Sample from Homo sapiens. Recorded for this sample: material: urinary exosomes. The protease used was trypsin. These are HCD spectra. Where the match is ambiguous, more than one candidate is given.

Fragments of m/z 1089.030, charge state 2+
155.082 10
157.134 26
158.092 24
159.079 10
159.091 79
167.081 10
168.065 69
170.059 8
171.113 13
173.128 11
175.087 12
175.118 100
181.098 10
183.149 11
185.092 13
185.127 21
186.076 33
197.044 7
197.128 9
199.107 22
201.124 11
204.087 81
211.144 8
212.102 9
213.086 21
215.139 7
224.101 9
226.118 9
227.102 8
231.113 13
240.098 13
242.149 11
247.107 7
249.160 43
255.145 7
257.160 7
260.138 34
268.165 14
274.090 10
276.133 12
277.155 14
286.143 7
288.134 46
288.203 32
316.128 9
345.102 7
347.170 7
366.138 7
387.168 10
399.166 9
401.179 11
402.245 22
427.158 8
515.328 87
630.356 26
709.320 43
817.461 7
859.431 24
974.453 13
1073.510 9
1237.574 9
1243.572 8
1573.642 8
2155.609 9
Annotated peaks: 157.134 -> a2+ | 158.092 -> y1-NH3+ | 159.091 -> Imm-W | 175.118 -> y1+ | 185.127 -> b2+ | 242.149 -> IGA internal | 257.160 -> y2-NH3+ | 268.165 -> b3-H2O+ | 345.102 -> DND internal | 402.245 -> y4+ | 515.328 -> y5+ | 630.356 -> y6+ | 859.431 -> y8+ | 974.453 -> y9+ | 1073.510 -> y10+
Putative peptide: AITWEQFQ[Deamidated]VVDNDDIGAVR
Confidence: low, 50%
Close rivals: AITWEQ[Deamidated]FQVVDNDDIGAVR (very low, 25%); AITWEQFQVVDNDDIGAVR picked at isotope +1 (very low, 10%)